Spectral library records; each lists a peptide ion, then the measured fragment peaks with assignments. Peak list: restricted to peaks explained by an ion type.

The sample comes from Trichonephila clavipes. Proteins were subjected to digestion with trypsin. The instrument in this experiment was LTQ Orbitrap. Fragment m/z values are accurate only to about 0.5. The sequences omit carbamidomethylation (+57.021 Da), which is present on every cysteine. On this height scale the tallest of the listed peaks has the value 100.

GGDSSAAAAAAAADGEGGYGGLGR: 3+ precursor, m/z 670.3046
232.3  29 y2
345.2  17 y3
402.4  41 y4
442.2  17 y5-NH3 or b12-H2O^2
459.3  100 y5
475.0  16 b6
519.3  20 y11^2
546.2  28 b7
554.8  18 y12^2
590.3  48 y13^2
599.2  18 b8-H2O
617.2  52 b8
622.3  30 y6
625.9  65 y14^2
628.3  17 b16-H2O^2
661.2  62 y15^2
688.2  60 b9
694.3  24 b18^2
696.9  39 y16^2
732.5  33 y17^2
736.5  76 y8
759.2  56 b10
775.8  88 b19^2
803.6  26 y19^2
804.5  54 b20^2
830.3  45 b11
832.7  31 b21^2
889.3  98 b22^2
901.3  31 b12
917.9  44 b23^2
922.4  17 y10
972.2  25 b13
Chance of being right: 99%

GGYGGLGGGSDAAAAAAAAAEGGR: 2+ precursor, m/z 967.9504
560.4  42 y6
631.3  63 y7
702.4  93 y8
773.5  100 y9
844.6  72 y10
915.5  86 y11
949.5  64 b12
986.6  35 y12
1057.5  35 y13
1162.4  42 b15
1172.7  40 y14
1316.7  32 y16
1373.6  55 y17
1375.6  34 b18
1430.7  100 y18
1446.6  43 b19
Chance of being right: 99%